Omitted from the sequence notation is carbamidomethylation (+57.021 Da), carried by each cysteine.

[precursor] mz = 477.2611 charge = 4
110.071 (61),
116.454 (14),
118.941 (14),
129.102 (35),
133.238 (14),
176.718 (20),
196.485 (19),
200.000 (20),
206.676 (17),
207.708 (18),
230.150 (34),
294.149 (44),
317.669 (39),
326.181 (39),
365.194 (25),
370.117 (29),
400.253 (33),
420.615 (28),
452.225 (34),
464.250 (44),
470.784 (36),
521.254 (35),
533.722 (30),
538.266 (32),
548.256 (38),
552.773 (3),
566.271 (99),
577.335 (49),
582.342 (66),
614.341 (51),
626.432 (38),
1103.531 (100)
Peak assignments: y2 +M[+15.9949]K = 294.149, y4 +GL = 464.250, y5 +L = 577.335, y8++ +HLL = 470.784, y11++ +GTE = 614.341, b3 +LNH = 365.194, b4 +S = 452.225, b5 +N = 566.271, b10 = 1103.531, y1-H2O = 129.102, y2-CH4SO = 230.150, y4-CH4SO = 400.253, y11-CH4SO++ = 582.342, b5-H2O = 548.256, Imm-H = 110.071
Possible identities:
1. LNHSNIGTEHLLLGLM[+15.9949]K, probability 99%
Calculated monoisotopic mass: 1905.0142 Da
Mass error: +0.6 ppm
Explained intensity: 65%
Bond coverage: 9 of 16
Source protein: ATP-dependent Clp protease ATP-binding subunit ClpC (clpC, Q99W78)
Organism: Staphylococcus aureus
Measured neutral mass: 1905.015 Da

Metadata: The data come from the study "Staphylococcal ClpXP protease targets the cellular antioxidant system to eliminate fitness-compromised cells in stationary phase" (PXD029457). Species sampled: Staphylococcus aureus. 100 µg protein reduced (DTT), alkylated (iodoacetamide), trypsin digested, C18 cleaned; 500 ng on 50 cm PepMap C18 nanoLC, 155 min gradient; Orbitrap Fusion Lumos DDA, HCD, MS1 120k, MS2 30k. The peptides result from digestion with trypsin. Instrument = Orbitrap Fusion Lumos.